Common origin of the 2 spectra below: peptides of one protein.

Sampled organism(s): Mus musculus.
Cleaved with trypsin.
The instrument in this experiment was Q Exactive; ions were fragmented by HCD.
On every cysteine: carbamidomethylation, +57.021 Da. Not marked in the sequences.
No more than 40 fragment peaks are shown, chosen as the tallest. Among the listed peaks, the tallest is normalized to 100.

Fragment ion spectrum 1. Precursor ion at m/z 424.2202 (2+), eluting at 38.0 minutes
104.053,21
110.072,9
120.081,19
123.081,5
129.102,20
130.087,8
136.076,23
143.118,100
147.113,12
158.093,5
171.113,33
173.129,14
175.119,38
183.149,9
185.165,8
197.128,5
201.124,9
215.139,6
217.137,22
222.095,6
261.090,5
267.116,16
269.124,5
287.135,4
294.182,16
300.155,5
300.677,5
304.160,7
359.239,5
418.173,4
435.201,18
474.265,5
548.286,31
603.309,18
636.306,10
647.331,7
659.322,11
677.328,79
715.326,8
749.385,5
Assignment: AVELMER, probability 99%
Matched peaks:
104.05 M immonium
143.12 a2+
158.09 y1-NH3+
171.11 b2+
175.12 y1+
261.09 internal ME
287.14 y2-NH3+
300.16 b3+
304.16 y2+
418.17 y3-NH3+
435.20 y3+
548.29 y4+
659.32 y5-H2O+
677.33 y5+

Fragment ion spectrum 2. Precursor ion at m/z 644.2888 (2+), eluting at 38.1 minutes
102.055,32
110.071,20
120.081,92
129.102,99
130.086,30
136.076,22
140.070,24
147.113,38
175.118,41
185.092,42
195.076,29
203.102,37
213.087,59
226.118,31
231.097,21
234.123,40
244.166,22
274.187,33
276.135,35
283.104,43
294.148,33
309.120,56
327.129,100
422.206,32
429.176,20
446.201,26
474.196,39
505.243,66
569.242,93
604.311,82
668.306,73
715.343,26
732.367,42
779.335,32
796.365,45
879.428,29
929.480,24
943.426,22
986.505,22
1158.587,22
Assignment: ETNFQVM(+15.99)QM(+15.99)K, probability 99%
Matched peaks:
102.06 a1+
120.08 F immonium
129.10 y1-H2O+
130.09 y1-NH3+
147.11 y1+
203.10 a2+
213.09 b2-H2O+
231.10 b2+
276.14 y2-H2O+
294.15 y2+
327.13 b3-H2O+
422.21 y3+
474.20 b4-H2O+
505.24 y4-CH4SO+
569.24 y4+
604.31 y5-CH4SO+
668.31 y5+
732.37 y6-CH4SO+
779.34 y6-NH3+
796.37 y6+
943.43 y7+

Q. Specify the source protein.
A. Cytoskeleton-associated protein 5 (Ckap5, A2AGT5).